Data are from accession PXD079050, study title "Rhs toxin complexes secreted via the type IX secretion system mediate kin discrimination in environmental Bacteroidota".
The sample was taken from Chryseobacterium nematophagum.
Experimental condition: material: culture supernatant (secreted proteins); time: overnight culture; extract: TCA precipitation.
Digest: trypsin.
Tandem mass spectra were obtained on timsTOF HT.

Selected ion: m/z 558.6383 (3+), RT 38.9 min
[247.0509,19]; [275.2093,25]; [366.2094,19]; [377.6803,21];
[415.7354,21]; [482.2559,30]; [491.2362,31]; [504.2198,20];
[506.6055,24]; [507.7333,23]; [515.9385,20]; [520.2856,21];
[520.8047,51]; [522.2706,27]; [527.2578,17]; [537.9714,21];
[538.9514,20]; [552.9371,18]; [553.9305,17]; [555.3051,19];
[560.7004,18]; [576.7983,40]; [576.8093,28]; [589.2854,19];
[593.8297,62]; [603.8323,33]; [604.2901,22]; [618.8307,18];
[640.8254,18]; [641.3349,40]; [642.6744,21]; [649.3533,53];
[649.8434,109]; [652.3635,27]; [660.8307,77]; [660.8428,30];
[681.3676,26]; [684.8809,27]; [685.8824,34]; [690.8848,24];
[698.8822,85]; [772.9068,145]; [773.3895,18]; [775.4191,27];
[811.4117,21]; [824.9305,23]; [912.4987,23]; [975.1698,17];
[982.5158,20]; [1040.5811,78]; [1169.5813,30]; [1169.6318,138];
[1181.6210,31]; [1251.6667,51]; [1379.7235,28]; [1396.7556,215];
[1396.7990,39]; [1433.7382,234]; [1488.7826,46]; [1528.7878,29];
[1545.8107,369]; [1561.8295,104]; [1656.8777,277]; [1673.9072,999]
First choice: KGGSGAVRDVIEQVMK
Reliability: 90%
Could also be: -
Mods: none | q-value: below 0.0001 | Neutral mass: 1672.893 Da | Residues whose order the peaks leave open: G3-I11, M15-K16
Ion assignments: precursor (1673.9072); y15 (1545.8107); b14 (1396.7556); b12 (1169.6318); b14(2+) (698.8822); b11 (1040.5811); b13(2+) (649.3533); b11(2+) (520.8047); y14 (1488.7826); y15-17 (1528.7878); b12-17(2+) (576.8093); b14-17 (1379.7235); b9-17 (811.4117); y15(3+) (515.9385); b13-17(2+) (640.8254)